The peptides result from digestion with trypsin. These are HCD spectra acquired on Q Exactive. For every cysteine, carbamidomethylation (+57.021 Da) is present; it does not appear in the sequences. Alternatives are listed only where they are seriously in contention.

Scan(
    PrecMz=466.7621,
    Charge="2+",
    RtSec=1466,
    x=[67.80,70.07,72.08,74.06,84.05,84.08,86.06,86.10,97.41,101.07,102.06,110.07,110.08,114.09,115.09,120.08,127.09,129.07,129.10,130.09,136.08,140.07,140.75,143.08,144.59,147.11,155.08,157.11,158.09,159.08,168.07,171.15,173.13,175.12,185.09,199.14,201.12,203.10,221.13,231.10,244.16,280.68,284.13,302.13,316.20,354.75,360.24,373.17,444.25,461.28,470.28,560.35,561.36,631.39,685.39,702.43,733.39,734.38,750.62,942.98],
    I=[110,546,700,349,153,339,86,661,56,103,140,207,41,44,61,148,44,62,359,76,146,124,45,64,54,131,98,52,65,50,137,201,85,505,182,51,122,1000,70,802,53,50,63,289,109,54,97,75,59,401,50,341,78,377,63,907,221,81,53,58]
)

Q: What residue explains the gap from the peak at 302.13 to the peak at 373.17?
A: The gap equals 71.04 and corresponds to alanine (A), which has a residue mass of 71.04.

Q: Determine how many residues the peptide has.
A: It has 9 residues.

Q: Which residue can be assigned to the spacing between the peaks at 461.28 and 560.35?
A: The gap equals 99.07 and corresponds to valine (V), which has a residue mass of 99.07.

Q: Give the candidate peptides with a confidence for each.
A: TEAAVTGKR [99%]

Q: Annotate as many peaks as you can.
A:
203.10 a2
702.43 y7
231.10 b2
72.08 imm V
175.12 y1
461.28 y4
631.39 y6
74.06 a1
560.35 y5
84.08 imm K-NH3
302.13 b3
84.05 imm E-H2O
102.06 imm E
201.12 int(VT)
316.20 y6++
360.24 y3
173.13 int(VT-CO)
373.17 b4
158.09 y1-NH3
143.08 int(AA)
284.13 b3-H2O
685.39 y7-NH3
115.09 int(AA-CO)
444.25 y4-NH3
157.11 y1-H2O
280.68 y5++
159.08 int(TG)

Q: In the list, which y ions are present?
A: y1, y3, y4, y5, y6 and y7.